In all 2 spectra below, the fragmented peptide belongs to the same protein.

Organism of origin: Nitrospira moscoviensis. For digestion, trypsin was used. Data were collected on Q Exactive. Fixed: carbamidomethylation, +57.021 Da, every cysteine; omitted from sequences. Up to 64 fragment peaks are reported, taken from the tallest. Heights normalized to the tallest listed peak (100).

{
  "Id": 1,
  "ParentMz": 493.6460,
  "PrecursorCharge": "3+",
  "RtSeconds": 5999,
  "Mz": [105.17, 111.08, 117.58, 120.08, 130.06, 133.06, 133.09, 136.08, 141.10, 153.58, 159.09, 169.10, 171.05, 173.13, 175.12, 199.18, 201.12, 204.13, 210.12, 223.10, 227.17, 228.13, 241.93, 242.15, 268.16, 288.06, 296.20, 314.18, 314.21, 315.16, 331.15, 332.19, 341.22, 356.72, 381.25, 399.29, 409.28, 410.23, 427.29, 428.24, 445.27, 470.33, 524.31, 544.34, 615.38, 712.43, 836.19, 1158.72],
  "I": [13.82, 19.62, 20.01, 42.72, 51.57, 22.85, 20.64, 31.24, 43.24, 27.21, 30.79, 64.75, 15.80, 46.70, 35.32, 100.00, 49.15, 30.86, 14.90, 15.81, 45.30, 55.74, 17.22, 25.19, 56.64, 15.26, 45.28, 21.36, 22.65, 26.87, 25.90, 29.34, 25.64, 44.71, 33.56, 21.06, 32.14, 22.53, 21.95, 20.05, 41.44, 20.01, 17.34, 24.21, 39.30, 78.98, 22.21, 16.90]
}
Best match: IISLLNLPAVLQGK (99%)
Marked peaks:
199.18: a2
204.13: y2
227.17: b2
268.16: PAV internal
296.20: b3-H2O
314.21: b3
315.16: y3-NH3
332.19: y3
341.22: LLN internal
356.72: y7++
381.25: LPAV internal
399.29: a4
409.28: b4-H2O
427.29: b4
445.27: y4
544.34: y5
615.38: y6
712.43: y7

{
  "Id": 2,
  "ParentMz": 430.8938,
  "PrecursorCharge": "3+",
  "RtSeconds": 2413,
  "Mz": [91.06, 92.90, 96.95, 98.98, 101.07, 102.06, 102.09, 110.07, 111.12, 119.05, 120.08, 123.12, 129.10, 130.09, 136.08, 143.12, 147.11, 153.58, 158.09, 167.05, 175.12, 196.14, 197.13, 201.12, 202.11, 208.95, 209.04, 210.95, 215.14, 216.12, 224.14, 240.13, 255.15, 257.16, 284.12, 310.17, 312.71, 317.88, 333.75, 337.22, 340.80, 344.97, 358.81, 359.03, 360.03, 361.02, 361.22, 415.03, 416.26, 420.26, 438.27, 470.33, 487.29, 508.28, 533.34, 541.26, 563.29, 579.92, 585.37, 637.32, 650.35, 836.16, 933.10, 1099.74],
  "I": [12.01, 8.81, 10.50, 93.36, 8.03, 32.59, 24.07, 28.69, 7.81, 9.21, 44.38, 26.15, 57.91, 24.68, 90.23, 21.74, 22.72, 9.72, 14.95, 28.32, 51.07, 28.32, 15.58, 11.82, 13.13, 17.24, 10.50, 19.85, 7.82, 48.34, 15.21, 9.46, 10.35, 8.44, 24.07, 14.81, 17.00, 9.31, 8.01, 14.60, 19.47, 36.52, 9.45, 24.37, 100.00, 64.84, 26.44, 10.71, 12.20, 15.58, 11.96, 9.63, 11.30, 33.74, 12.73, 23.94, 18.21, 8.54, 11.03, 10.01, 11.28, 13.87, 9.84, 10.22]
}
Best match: KEPADIEFSVR (99%)
Marked peaks:
102.06: imm(E)
120.08: imm(F)
158.09: y1-NH3
175.12: y1
240.13: b2-H2O
257.16: y2-NH3
361.22: y3
508.28: y4
541.26: b5
637.32: y5

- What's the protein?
  YhdP central domain-containing protein (NITMOv2_3250, A0A0K2GFA7).

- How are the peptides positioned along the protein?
  KEPADIEFSVR (873-883), IISLLNLPAVLQGK (951-964).

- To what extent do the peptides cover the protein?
  Together they cover 25 out of 1119 residues (2%).